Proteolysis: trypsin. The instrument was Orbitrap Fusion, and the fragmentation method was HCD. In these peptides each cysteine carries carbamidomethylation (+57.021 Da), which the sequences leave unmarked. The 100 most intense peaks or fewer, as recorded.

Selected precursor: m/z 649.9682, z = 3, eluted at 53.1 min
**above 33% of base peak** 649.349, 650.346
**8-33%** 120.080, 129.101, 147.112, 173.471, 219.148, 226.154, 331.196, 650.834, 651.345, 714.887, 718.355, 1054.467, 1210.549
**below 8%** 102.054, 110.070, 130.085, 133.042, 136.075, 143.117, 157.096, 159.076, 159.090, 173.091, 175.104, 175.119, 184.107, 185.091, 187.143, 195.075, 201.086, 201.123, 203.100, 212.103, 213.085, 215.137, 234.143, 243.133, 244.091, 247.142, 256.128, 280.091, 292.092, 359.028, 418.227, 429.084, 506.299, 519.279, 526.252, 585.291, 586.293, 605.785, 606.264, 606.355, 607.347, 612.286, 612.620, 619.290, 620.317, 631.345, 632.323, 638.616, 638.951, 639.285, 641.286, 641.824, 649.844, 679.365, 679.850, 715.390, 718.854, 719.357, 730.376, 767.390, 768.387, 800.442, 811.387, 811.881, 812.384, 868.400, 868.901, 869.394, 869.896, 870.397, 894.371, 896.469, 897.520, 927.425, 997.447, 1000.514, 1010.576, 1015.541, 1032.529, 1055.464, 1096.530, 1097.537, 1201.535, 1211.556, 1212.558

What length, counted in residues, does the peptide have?
A total of 17 residues.

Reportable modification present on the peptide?
No, there is none to report.

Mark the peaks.
ion	m/z
y1 +K	147.11
y2 +S	234.14
y3 +P	331.20
y4 +S	418.23
y5 +T	519.28
y6 +T	620.32
y7 +F	767.39
y8 +C	927.43
y10 +PW	1210.55
y10^2+	605.79
y12^2+ +PK	718.36
y14^2+ +GE	811.39
b2 +NP	212.10
y1-H2O	129.10
y1-NH3	130.09
y3-H2O^2+	157.10
b2-NH3	195.08
a2	184.11
immonium E	102.05
immonium F	120.08
immonium C(cam)	133.04
immonium W	159.09
y12^2+ M+1	718.85
y12^2+ M+2	719.36
y7 M+1	768.39
y10 M+1	1211.56
y10 M+2	1212.56

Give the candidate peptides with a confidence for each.
NPDGEPKPWCFTTSPSK
Posterior probability: 99%
Competing matches: n/a
Probable second peptide in the scan: VFGENIDYSEK, charge 2, m/z 650.81; its peaks: b2 247.14, y4 526.25, y7 868.40, y8 997.45, y9 1054.47, y10 1201.54